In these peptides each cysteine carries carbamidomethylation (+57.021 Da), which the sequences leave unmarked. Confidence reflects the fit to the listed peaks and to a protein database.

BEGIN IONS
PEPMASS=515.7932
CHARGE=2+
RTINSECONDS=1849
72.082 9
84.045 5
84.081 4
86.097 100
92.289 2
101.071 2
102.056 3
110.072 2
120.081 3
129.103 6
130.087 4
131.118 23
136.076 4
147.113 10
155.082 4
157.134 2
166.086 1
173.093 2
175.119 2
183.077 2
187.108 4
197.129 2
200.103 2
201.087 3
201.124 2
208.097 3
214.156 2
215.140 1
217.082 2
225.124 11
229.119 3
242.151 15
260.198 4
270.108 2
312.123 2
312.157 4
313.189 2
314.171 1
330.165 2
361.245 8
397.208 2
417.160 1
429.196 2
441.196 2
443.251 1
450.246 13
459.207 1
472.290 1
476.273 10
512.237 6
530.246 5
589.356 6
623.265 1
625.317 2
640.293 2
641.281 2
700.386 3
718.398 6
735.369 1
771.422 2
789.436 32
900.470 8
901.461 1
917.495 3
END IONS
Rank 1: IQAEIDTIK
Conf.: 99%
Monoisotopic mass: 1029.5706 Da | Precursor error: +1.2 ppm | Explained intensity: 76% | Cleavages seen: 8 of 8 | Protein match: Nuclear segregation protein Bfr1 (FUG_LOCUS462797, A0A2H3FDB3) | Species: Gibberella zeae | Neutral mass: 1029.572 Da | Residues the ladder does not order: none
Labelled peaks: 86.097 L/I immonium, 789.436 y7, 242.151 b2, 450.246 y8-H2O 2+, 225.124 b2-NH3, 147.113 y1, 476.273 y4, 361.245 y3, 900.470 y8-NH3, 129.103 y1-H2O, 718.398 y6, 589.356 y5, 84.045 E-H2O immonium, 260.198 y2, 312.157 internal IDT-H2O, 84.081 K-NH3 immonium, 130.087 y1-NH3, 201.087 internal AE, 917.495 y8, 229.119 internal ID, 102.056 E immonium, 700.386 y6-H2O, 200.103 internal QA, 313.189 b3, 330.165 internal IDT, 197.129 internal TI-H2O, 101.071 Q immonium, 183.077 internal AE-H2O, 201.124 internal ID-CO, 771.422 y7-H2O, 217.082 internal DT, 429.196 internal AEID, 173.093 internal AE-CO, 214.156 a2, 215.140 internal TI, 459.207 internal EIDT, 443.251 internal IDTI, 314.171 internal AEI

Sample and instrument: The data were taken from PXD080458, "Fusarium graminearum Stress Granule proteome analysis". Sample source (organism): Fusarium graminearum. Experimental condition: extract: stress granule-enriched fraction. Peptides were produced with trypsin as the protease. Data were collected on Q Exactive.